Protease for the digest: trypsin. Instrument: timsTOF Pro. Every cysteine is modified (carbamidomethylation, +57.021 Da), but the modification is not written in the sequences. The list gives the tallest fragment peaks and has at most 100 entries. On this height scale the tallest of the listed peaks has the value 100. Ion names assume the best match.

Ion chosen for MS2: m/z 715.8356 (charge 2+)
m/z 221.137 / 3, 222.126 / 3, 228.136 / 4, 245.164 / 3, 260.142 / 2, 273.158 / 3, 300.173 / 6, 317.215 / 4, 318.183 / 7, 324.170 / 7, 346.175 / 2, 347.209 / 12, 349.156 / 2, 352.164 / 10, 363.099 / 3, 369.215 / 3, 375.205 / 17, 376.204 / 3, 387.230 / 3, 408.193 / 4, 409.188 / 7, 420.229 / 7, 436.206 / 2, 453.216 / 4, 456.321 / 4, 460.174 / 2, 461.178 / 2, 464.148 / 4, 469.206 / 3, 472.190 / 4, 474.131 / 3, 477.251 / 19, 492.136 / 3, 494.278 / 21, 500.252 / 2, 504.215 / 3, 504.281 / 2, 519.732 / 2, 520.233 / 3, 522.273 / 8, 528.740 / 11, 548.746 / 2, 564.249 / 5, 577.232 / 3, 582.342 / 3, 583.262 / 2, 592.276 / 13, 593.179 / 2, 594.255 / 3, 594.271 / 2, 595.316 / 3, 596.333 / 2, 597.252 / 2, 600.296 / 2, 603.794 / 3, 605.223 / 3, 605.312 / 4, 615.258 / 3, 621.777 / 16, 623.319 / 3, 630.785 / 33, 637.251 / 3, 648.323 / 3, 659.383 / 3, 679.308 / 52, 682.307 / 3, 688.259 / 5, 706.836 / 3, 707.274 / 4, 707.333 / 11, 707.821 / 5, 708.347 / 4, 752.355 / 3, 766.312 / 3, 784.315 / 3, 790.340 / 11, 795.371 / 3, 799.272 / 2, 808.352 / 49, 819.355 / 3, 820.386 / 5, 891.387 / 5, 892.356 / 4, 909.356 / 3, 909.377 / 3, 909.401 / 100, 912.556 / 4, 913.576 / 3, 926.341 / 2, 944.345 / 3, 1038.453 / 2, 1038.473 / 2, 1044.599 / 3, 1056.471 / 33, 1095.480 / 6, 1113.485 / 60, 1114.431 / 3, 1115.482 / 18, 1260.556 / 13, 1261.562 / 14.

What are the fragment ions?
317.22: y3 +IGK | 477.25: y4 +C | 592.28: y5 +D | 679.31: y6 +S | 808.35: y7 +E | 909.40: y8 +T | 1056.47: y9 +F | 528.74: y9^2 | 1113.49: y10 +G | 1260.56: y11 +F | 630.79: y11^2 | 318.18: b3 +GIF | 375.21: b4 +G | 522.27: b5 +F | 623.32: b6 +T | 752.36: b7 +E | 790.34: y7-H2O | 891.39: y8-H2O | 1038.45: y9-H2O | 519.73: y9-H2O^2 | 520.23: y9-NH3^2 | 1095.48: y10-H2O | 621.78: y11-H2O^2 | 300.17: b3-H2O | 605.31: b6-H2O | 347.21: a4 | 494.28: a5 | 706.84: parent-H2O^2 | 707.33: parent-NH3^2 | 352.16: internal FGF | 363.10: internal SDC | 453.22: internal FGFT | 1261.56: y11 iso1

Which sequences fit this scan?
{"GIFGFTESDCIGK": "near certain"}

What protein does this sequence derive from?
tryptophan--tRNA ligase (EDS130_LOCUS30602, A0A815DHG5, Adineta ricciae), residues 256 to 268 (shared; other genes: 10).